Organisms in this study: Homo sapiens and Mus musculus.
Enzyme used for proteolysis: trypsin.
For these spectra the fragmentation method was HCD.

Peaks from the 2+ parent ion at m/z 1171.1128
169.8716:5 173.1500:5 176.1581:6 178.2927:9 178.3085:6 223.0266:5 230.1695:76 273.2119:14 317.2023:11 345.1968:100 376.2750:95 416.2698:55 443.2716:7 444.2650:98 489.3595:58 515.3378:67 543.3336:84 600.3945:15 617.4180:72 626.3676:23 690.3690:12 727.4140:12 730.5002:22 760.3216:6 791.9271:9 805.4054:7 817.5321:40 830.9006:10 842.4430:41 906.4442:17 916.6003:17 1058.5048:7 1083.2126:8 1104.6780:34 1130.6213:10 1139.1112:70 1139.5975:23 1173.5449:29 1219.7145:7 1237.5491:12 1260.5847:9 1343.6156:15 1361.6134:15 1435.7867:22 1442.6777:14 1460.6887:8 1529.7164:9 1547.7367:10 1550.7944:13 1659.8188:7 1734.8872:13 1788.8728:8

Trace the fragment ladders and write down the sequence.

The 2+ precursor at m/z 1171.1128 corresponds to a neutral mass of 2340.211 Da.

y-ion ladder, read starting at the C-terminus, from H2O plus a proton (19.018):
y1 376.2750: +357.2572 = K(+229.16)
y2 489.3595: +113.0845 = L/I
y3 617.4180: +128.0585 = Q
y4 730.5002: +113.0822 = L/I
y5 817.5321: +87.0319 = S
y6 916.6003: +99.0682 = V
y8 1104.6780: +188.0777 = perhaps G + M, or S + T (order unknown)
y9 1219.7145: +115.0365 = D
y11 1435.7867: +216.0722 = perhaps D + T, or E + S (order unknown)
y12 1550.7944: +115.0077 = D
From the end of the y ladder to the whole peptide (MH+): 790.42 = residues not identified by this step

b series from the N-terminal end, starting value H+ (1.007):
b1 345.1968: +344.1895 = D with the terminal +229.16
b2 444.2650: +99.0682 = V
b3 543.3336: +99.0686 = V
b4 690.3690: +147.0354 = M(+15.99)
b6 906.4442: +216.0752 = perhaps D + T, or E + S (order unknown)
b? 1237.5491: +331.1049 = residues not identified by this step

Given the precursor mass, the b ion at 690.3690 and the y ion at 1550.7944 break bonds that are 101.06 apart: T

Result: [+229.1629]-DVVM[+15.9949]TD{216.0722}D{188.0777}VSLQLK[+229.1629], incomplete where a mass is shown. L is written for L/I.

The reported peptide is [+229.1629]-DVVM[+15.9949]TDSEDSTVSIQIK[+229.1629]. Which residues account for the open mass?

216.0722 Da is SE, whose residues add up to 216.075.
188.0777 Da is ST, whose residues add up to 188.080.
Its calculated mass is 2340.214 Da, and the precursor gives 2340.211.

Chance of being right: 99%
Fragment assignments: 230.1695 [whole tag], 317.2023 [a1], 345.1968 [b1], 376.2750 [y1], 416.2698 [a2], 444.2650 [b2], 489.3595 [y2], 515.3378 [a3], 543.3336 [b3], 600.3945 [y3-NH3], 617.4180 [y3], 626.3676 [b4-CH4SO], 690.3690 [b4], 727.4140 [b5-CH4SO], 730.5002 [y4], 817.5321 [y5], 842.4430 [b6-CH4SO], 906.4442 [b6], 916.6003 [y6], 1104.6780 [y8], 1139.1112 [prec-CH4SO 2+], 1173.5449 [b9-CH4SO], 1219.7145 [y9], 1237.5491 [b9], 1260.5847 [b10-CH4SO], 1435.7867 [y11], 1460.6887 [b12-CH4SO], 1550.7944 [y12], 1734.8872 [y14-CH4SO], 1788.8728 [b15-CH4SO]